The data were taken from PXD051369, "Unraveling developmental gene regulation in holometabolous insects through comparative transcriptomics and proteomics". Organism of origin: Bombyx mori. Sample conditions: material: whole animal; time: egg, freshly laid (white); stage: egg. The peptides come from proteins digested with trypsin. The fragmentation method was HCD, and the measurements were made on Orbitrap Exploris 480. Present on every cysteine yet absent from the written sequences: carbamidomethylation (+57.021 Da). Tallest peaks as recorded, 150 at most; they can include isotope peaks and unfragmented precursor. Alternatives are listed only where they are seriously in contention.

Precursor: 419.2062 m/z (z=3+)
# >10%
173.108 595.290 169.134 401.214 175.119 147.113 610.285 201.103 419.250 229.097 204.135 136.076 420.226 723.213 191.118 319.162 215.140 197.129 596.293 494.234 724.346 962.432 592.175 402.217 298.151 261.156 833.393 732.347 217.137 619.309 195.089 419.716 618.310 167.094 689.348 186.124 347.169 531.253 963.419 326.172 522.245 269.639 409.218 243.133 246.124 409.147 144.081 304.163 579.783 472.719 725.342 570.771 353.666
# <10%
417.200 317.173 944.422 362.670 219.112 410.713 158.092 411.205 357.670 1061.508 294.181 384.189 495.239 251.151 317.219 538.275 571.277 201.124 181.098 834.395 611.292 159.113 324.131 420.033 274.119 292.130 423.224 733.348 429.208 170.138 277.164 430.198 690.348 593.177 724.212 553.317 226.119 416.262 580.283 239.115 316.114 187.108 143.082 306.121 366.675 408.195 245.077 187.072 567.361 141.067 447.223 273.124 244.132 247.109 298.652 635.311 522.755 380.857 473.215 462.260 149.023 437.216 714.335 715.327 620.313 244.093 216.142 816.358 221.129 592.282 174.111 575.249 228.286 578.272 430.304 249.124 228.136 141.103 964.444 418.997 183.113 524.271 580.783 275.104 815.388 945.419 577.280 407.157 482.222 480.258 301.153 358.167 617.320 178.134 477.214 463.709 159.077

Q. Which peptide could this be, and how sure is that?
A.
  PPVETHTFGRD | 99%

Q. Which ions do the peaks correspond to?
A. 273.124 is y2-NH3, 294.181 is b3, 298.151 is y5 2+, 298.652 is y5 2+ M+1, 326.172 is PVE internal, 347.169 is y3, 357.670 is y6-H2O 2+, 358.167 is y6-NH3 2+, 366.675 is y6 2+, 408.195 is y7-H2O 2+, 417.200 is y7 2+, 423.224 is b4, 472.719 is y8-H2O 2+, 477.214 is y4-NH3, 494.234 is y4, 495.239 is y4 M+1, 522.245 is y9-H2O 2+, 524.271 is b5, 531.253 is y9 2+, 570.771 is y10-H2O 2+, 571.277 is y10-H2O 2+ M+1, 577.280 is y5-H2O, 579.783 is y10 2+, 580.283 is y10 2+ M+1, 580.783 is y10 2+ M+2, 595.290 is y5, 596.293 is y5 M+1, 714.335 is y6-H2O, 715.327 is y6-NH3, 732.347 is y6, 733.348 is y6 M+1, 815.388 is y7-H2O, 816.358 is y7-NH3, 833.393 is y7, 834.395 is y7 M+1, 944.422 is y8-H2O, 945.419 is y8-H2O M+1, 962.432 is y8, 1061.508 is y9

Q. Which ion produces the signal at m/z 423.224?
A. At m/z 423.224 the ion is b4, which denotes the first 4 residues (PPVE), charge 1+.

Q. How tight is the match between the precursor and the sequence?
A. The computed m/z is 419.2070; the error is therefore -2.0 ppm.

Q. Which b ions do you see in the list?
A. b3, b4 and b5.

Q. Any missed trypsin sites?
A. The missed-cleavage count is 1, with no cut after R10.